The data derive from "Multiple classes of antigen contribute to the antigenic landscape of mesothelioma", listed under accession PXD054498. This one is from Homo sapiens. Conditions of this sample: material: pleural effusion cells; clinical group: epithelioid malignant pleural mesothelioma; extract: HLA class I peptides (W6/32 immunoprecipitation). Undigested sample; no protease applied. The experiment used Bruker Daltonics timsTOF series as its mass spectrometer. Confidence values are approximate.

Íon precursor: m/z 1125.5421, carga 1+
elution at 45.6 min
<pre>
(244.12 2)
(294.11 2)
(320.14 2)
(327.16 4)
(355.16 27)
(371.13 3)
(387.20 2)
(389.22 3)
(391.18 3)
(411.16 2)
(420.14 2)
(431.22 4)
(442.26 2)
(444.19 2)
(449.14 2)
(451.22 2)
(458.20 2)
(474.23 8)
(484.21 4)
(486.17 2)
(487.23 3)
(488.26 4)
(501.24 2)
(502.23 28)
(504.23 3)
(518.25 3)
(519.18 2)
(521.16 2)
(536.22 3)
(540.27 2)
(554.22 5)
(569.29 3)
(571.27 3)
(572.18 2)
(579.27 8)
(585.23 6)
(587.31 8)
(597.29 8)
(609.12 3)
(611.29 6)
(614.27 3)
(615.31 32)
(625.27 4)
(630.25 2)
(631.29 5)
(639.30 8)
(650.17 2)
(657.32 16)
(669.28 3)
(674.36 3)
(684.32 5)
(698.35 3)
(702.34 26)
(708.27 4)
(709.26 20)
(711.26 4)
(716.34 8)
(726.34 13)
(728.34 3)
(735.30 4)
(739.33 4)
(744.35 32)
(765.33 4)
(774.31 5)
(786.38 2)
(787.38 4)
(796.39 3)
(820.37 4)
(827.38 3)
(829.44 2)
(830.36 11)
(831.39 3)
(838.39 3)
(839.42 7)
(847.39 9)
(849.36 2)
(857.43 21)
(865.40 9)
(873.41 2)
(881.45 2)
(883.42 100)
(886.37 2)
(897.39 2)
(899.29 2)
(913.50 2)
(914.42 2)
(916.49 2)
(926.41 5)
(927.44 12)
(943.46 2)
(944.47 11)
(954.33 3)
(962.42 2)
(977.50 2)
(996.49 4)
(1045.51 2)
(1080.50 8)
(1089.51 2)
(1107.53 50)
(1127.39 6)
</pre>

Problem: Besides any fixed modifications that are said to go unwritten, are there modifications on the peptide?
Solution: None to report.

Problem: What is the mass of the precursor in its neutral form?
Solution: By the relation M = (m/z − 1.00728) × 1, M is 1124.535 Da.

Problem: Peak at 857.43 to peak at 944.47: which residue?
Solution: A residue mass of 87.03, that of serine (S), matches the observed gap of 87.04.

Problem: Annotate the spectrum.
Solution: 355.16: PEQ internal | 389.22: QFL internal | 451.22: b4-H2O | 502.23: PEQF internal | 518.25: EQFL internal | 579.27: b5-H2O | 615.31: PEQFL internal | 639.30: y5-H2O | 657.32: y5 | 702.34: PEQFLS internal | 726.34: b6-H2O | 744.35: b6 | 829.44: a7 | 839.42: b7-H2O | 857.43: b7 | 865.40: y7-H2O | 883.42: y7 | 927.44: b8-NH3 | 944.47: b8 | 996.49: y8 | 1107.53: prec-H2O

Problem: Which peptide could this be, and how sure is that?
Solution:
1. EIPEQFLSY, probability 99%

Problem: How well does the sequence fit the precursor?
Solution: m/z calculated: 1125.5463. Resulting error: -3.7 ppm.

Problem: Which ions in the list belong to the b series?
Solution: b6, b7 and b8.

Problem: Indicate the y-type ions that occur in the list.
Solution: y5, y7 and y8.

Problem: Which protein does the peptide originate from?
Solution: Copine-8 (CPNE8, Q86YQ8), residues 530 to 538.